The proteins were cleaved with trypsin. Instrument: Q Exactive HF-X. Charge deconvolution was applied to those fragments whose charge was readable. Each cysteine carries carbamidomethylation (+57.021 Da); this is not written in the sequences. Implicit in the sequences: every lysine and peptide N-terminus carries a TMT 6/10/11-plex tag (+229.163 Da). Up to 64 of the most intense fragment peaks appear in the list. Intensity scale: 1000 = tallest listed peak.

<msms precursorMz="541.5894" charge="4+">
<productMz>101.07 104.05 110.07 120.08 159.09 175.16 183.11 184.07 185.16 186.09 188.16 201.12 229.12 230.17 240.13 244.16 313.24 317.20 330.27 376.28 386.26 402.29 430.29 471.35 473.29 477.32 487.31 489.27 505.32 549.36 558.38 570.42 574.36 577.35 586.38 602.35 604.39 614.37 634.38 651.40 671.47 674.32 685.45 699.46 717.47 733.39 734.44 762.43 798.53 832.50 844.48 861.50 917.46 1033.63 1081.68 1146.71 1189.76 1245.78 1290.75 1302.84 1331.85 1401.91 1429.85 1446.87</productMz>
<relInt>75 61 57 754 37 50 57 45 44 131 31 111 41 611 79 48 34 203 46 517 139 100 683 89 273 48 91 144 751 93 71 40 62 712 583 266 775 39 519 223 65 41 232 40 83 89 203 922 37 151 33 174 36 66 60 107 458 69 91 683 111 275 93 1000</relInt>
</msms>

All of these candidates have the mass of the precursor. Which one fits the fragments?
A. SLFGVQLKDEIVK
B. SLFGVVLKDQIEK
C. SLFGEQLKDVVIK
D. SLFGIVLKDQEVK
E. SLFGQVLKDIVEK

Selected: E, SLFGQVLKDIVEK. The b and y ions that match come to 12 for A, 10 for B, 5 for C, 6 for D and 16 for E.

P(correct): 99%
Fragment annotation: 101.07 (immonium Q), 120.08 (immonium F), 186.09 (int. GQ), 201.12 (int. DI-CO), 229.12 (int. DI), 230.17 (cleaved tag), 244.16 (y2-H2O²⁺), 317.20 (b1), 376.28 (y1), 402.29 (a2), 430.29 (b2), 471.35 (int. LK), 473.29 (int. KD), 487.31 (y2-H2O), 505.32 (y2), 549.36 (a3), 570.42 (int. VLK), 577.35 (b3), 586.38 (y3-H2O), 604.39 (y3), 634.38 (b4), 685.45 (int. VLKD), 699.46 (y4-H2O), 717.47 (y4), 734.44 (a5), 762.43 (b5), 832.50 (y5), 844.48 (b6-NH3), 861.50 (b6), 1189.76 (y6), 1302.84 (y7), 1331.85 (b8), 1401.91 (y8), 1429.85 (b9-NH3), 1446.87 (b9)